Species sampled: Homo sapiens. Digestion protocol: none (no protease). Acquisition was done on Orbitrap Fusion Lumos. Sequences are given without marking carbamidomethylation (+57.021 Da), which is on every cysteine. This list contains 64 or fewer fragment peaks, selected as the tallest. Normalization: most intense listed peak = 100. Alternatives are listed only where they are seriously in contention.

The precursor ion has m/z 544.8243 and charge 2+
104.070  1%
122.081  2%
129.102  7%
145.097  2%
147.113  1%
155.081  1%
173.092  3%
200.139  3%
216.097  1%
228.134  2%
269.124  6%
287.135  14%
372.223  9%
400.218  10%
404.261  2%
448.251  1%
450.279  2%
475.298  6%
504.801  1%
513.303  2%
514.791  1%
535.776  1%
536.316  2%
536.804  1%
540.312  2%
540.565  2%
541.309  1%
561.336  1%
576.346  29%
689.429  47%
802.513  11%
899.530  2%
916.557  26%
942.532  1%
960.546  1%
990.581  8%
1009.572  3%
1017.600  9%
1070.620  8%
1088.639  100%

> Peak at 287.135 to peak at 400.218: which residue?
Difference 113.083, in line with leucine or isoleucine (L/I) (residue mass 113.084).

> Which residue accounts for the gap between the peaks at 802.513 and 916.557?
A gap of 114.044 fits asparagine (N), residue mass 114.043.

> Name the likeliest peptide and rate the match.
ATNILTATRK (near certain, 99%)

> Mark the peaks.
129.102: y1-H2O, 145.097: a2, 147.113: y1, 155.081: b2-H2O, 173.092: b2, 200.139: internal-NI-CO, 216.097: internal-TN, 228.134: internal-NI, 269.124: b3-H2O, 287.135: b3, 372.223: a4, 400.218: b4, 404.261: y3, 475.298: y4, 513.303: b5, 536.316: precursor-NH3²⁺, 576.346: y5, 689.429: y6, 802.513: y7, 899.530: y8-NH3, 916.557: y8, 942.532: b9, 1017.600: y9, 1088.639: precursor

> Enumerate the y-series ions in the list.
y1, y3, y4, y5, y6, y7, y8 and y9.

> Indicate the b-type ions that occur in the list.
b2, b3, b4, b5 and b9.

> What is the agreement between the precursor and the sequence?
Computed m/z 544.8248, giving -0.8 ppm error.